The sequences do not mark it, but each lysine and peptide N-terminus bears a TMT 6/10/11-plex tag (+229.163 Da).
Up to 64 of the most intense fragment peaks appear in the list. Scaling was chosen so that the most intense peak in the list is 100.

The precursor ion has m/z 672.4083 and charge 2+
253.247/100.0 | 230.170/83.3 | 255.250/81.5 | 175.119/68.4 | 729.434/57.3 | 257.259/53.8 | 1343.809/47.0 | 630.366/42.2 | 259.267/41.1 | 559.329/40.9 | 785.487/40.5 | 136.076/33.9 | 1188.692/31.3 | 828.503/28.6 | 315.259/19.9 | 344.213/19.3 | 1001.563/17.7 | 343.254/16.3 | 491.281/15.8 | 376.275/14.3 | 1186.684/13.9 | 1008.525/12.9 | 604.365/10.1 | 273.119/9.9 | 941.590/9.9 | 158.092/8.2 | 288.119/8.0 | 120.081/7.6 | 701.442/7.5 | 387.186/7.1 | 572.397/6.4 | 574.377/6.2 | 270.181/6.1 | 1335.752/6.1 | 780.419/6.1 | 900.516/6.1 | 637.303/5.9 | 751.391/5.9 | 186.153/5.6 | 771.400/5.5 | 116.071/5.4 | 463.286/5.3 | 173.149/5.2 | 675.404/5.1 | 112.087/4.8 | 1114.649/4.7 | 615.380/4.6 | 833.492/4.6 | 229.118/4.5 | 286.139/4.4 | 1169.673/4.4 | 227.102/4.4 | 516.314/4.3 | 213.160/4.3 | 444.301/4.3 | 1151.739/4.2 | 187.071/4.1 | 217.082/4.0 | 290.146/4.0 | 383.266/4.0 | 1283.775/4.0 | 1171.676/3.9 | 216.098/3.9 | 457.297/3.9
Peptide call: ITDAVVLIDR [0.99]
Modified residues: only the fixed ones | Error: -0.2 ppm | Explained intensity: 50% | Bond coverage: 9 of 9 | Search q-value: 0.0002 | Source protein: Uridine 5'-monophosphate synthase (KIW84_056101, A0A9D4WYE7) | Location: 143-152 | Organism: Pisum sativum
Identified fragments: 112.087 is imm(R-NH3), 158.092 is y1-NH3, 175.119 is y1, 230.170 is intact tag, 270.181 is internal AVV, 273.119 is y2-NH3, 286.139 is internal DAV, 288.119 is internal TDA, 290.146 is y2, 315.259 is a1, 343.254 is b1, 383.266 is internal AVVL, 387.186 is internal TDAV, 444.301 is b2, 516.314 is y4, 559.329 is b3, 615.380 is y5, 630.366 is b4, 701.442 is a5, 729.434 is b5, 785.487 is y7, 828.503 is b6, 900.516 is y8, 941.590 is b7, 1001.563 is y9, 1343.809 is p

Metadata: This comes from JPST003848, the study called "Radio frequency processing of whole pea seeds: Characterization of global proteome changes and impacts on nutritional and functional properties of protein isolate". Species: Lathyrus oleraceus subsp. oleraceus. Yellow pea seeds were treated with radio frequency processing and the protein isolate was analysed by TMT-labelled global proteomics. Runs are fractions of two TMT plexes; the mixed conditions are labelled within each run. Conditions of this sample: material: seed protein isolate. The enzyme used for digestion was trypsin. Acquired on Q Exactive.